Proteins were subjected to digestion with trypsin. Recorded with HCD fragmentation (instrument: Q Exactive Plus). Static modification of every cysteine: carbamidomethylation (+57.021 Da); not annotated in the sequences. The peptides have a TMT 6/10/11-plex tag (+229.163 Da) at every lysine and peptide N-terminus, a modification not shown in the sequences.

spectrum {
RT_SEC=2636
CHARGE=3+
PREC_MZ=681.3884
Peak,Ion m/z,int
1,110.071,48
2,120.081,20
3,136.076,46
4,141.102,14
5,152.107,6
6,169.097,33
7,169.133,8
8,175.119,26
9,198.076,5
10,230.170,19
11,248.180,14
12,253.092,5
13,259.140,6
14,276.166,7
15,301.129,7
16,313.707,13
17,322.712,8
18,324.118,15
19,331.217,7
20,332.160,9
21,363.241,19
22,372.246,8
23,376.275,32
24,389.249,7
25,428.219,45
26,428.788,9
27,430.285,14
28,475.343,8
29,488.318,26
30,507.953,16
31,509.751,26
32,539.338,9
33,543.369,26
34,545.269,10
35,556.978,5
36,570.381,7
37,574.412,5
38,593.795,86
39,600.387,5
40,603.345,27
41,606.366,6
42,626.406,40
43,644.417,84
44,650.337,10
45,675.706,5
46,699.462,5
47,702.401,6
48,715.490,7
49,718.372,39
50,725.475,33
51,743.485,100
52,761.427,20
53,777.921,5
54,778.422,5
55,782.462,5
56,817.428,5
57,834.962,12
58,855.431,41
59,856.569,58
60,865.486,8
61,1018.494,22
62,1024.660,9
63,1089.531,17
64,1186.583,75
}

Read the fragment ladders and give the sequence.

The neutral mass is 2041.143 Da for the 3+ precursor at m/z 681.3884.

y ladder, read from the C-terminal end, beginning with water plus a proton (19.018):
y1 175.119: +156.101 = R
y2 276.166: +101.047 = T
y3 389.249: +113.083 = L/I
y4 488.318: +99.069 = V
y5 603.345: +115.027 = D
y6 718.372: +115.027 = D
y7 855.431: +137.059 = H
y8 1018.494: +163.063 = Y
y9 1089.531: +71.037 = A
y10 1186.583: +97.052 = P
Interval from the last y ion to the full peptide (MH+): 855.57 = residues not identified by this step

Reading from the N-terminal end, the b series starts at a proton (1.007):
b1 331.217: +330.210 = T with the terminal +229.16
b2 430.285: +99.068 = V
b3 543.369: +113.084 = L/I
b4 644.417: +101.048 = T
b5 743.485: +99.068 = V
b6 856.569: +113.084 = L/I
b8 1024.660: +168.091 = tentatively A + P, order unknown

The matched peptide is TVLTVLPAYHDDVITR, calculated mass 2041.141 Da. The mass differences alone cannot distinguish L from I.

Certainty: 99%
Peak assignments:
743.49: b5
593.80: y10²⁺
644.42: b4
1186.58: y10
856.57: b6
110.07: Imm-H
136.08: Imm-Y
428.22: y7²⁺
855.43: y7
626.41: b4-H2O
718.37: y6
725.48: b5-H2O
169.10: int. PA
603.35: y5
509.75: y8²⁺
488.32: y4
543.37: b3
175.12: y1
1018.49: y8
230.17: whole tag
1089.53: y9
141.10: int. PA-CO
430.29: b2
650.34: y11²⁺
545.27: y9²⁺
332.16: int. PAY
1024.66: b8
276.17: y2
331.22: b1
715.49: a5
301.13: int. YH
389.25: y3
259.14: y2-NH3
675.71: prec-NH3³⁺
778.42: b12²⁺ 13C
777.92: b12²⁺
253.09: int. HD